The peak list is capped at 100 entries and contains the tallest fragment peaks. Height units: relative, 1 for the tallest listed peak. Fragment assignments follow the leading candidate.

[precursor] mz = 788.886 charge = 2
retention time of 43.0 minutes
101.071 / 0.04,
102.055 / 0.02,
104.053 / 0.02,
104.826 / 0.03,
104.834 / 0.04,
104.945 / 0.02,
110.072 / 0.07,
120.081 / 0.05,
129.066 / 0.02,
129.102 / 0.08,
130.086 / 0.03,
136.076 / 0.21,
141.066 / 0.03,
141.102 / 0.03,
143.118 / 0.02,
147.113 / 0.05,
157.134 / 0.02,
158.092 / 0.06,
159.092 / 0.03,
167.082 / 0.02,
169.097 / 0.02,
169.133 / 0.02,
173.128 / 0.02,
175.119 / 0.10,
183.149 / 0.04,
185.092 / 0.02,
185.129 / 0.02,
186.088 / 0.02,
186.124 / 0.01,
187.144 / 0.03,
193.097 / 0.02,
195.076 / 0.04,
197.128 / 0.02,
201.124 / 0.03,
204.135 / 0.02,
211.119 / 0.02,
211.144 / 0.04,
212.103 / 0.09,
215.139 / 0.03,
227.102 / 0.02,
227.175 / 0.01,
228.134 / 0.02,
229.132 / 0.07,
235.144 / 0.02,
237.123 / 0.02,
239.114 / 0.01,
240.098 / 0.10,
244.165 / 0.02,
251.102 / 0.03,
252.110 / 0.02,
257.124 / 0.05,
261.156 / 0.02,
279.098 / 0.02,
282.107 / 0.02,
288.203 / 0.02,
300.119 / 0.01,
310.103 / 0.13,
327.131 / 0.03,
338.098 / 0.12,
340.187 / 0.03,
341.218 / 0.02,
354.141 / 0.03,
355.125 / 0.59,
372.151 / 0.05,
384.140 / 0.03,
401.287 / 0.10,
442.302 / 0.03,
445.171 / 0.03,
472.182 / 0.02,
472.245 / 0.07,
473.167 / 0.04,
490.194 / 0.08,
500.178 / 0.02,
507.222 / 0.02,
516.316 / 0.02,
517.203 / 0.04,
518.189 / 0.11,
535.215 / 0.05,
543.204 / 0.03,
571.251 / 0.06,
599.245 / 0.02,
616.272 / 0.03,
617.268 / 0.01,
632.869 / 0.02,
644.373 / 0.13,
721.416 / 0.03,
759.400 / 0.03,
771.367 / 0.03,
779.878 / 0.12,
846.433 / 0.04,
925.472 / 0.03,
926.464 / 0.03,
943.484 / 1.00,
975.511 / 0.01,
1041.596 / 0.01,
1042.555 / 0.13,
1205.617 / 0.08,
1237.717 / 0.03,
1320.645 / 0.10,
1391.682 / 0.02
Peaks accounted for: y1+ at 175.119, y2+ at 288.203, y3+ at 401.287, y4+ at 516.316, y5+ at 644.373, y6+ at 759.400, y7+ at 846.433, y8+ at 943.484, y8++ at 472.245, y9+ at 1042.555, y10+ at 1205.617, y11+ at 1320.645, y12+ at 1391.682, b1+ at 186.088, b2+ at 257.124, b3+ at 372.151, b4+ at 535.215, y8-H2O+ at 925.472, y8-NH3+ at 926.464, b2-H2O+ at 239.114, b2-NH3+ at 240.098, b3-H2O+ at 354.141, b3-NH3+ at 355.125, b4-H2O+ at 517.203, b4-NH3+ at 518.189, b5-H2O+ at 616.272, a1+ at 158.092, a2+ at 229.132, a4+ at 507.222, prec-H2O++ at 779.878, int. PS-H2O at 167.082, int. VP-CO at 169.133, int. PS at 185.092, int. VP at 197.128, int. LL at 227.175, int. DY-CO at 251.102, int. DY at 279.098, int. PSD-H2O at 282.107, int. PSD at 300.119, int. PSDQD at 543.204, Imm-Q at 101.071, Imm-Y at 136.076
Shortlist:
  (+57.02)-QADYVPSDQDLLR - 0.55

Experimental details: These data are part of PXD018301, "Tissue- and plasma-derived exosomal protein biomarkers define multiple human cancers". Species in the dataset: Homo sapiens and Mus musculus. Conditions of this sample: strain: 4T1 (breast cancer cell line); material: exosomes from cell culture supernatant; extract: sequential ultracentrifugation, tryptic digest. Proteins were digested with trypsin. The peptide ions were fragmented by HCD.